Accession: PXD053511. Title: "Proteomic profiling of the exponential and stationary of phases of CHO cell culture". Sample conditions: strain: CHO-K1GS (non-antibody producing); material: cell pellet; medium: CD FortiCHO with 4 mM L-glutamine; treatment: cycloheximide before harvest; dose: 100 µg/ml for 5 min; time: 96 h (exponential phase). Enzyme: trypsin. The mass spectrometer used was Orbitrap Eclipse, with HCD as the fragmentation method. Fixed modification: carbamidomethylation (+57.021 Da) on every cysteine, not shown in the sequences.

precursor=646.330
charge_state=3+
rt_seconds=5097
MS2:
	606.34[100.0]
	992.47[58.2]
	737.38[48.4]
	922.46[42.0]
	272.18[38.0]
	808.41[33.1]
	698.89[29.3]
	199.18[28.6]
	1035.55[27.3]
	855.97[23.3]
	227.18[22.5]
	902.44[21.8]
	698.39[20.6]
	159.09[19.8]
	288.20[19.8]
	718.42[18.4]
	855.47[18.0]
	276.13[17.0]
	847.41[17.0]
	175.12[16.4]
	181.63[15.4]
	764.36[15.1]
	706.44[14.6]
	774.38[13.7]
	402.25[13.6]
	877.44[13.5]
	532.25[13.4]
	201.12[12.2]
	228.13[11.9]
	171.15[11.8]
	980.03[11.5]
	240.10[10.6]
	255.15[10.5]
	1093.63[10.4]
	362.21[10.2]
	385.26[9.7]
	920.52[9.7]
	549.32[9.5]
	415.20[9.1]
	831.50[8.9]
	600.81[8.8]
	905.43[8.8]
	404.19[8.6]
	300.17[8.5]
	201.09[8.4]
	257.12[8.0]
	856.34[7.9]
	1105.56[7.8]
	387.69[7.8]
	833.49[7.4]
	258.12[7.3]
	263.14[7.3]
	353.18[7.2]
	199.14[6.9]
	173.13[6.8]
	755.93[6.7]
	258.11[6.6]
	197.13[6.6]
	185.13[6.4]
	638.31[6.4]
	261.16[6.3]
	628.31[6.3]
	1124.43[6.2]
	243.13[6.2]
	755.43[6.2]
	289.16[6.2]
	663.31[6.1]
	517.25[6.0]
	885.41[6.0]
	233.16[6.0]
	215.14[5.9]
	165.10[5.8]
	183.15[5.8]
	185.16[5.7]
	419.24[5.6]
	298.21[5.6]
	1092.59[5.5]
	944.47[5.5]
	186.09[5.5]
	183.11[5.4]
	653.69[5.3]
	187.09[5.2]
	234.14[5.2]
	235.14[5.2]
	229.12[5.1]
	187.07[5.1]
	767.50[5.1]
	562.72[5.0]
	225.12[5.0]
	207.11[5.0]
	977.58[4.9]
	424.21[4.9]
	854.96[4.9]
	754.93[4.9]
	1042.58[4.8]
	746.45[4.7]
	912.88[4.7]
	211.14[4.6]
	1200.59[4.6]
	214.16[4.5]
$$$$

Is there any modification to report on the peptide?
No reportable modification.

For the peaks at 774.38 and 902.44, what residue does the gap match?
The interval measures 128.06 and matches glutamine (Q), residue mass 128.06.

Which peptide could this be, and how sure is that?
FQQQLEQLNAMGFINR (confident)

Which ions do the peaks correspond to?
606.34,y5
737.38,y6
922.46,y8
808.41,y7
1035.55,y9
902.44,b7
276.13,b2
175.12,y1
774.38,b6
402.25,y3
532.25,b4
549.32,y4
905.43,y8-17
404.19,b3
258.12,b2-18
638.31,y11-17^2+
628.31,b5-17
289.16,y2
885.41,b7-17

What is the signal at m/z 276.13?
m/z 276.13, ion b2, the first 2 residues (FQ), charge 1+.

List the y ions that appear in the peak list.
y1, y2, y3, y4, y5, y6, y7, y8 and y9.

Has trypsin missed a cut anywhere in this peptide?
No, none.

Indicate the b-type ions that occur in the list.
b2, b3, b4, b6 and b7.